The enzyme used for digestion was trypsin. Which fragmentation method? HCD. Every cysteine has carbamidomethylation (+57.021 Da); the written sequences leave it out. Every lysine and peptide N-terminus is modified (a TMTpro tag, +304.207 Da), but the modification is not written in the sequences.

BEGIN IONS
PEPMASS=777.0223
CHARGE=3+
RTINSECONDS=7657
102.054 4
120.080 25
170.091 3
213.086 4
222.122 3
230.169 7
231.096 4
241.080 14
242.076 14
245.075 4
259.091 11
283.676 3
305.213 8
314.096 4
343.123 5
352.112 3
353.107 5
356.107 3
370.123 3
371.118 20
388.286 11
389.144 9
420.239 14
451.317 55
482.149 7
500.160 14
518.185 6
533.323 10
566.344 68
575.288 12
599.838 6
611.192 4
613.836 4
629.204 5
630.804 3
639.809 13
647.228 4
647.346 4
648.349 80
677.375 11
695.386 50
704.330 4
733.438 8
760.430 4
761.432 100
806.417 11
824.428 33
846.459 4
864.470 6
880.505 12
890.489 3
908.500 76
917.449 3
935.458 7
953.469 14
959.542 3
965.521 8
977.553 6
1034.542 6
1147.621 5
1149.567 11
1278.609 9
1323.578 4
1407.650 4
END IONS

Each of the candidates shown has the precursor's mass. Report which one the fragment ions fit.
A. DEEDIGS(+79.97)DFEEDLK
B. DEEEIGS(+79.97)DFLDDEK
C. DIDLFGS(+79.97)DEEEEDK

Answer: C
Tally of matched b and y ions: 2 for A, 3 for B and 12 for C.

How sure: 99%
Marked peaks: 102.05 = Imm-E | 120.08 = Imm-F | 231.10 = int EE-CO | 241.08 = int EE-H2O | 245.08 = int DE | 259.09 = int EE | 283.68 = y2++ | 305.21 = intact tag | 420.24 = b1 | 451.32 = y1 | 533.32 = b2 | 566.34 = y2 | 648.35 = b3 | 677.38 = y3-H2O | 695.39 = y3 | 733.44 = a4 | 761.43 = b4 | 806.42 = y4-H2O | 824.43 = y4 | 880.51 = a5 | 890.49 = b5-H2O | 908.50 = b5 | 935.46 = y5-H2O | 953.47 = y5 | 965.52 = b6 | 1034.54 = b7-H3PO4 | 1149.57 = b8-H3PO4 | 1278.61 = b9-H3PO4 | 1323.58 = y9-H3PO4 | 1407.65 = b10-H3PO4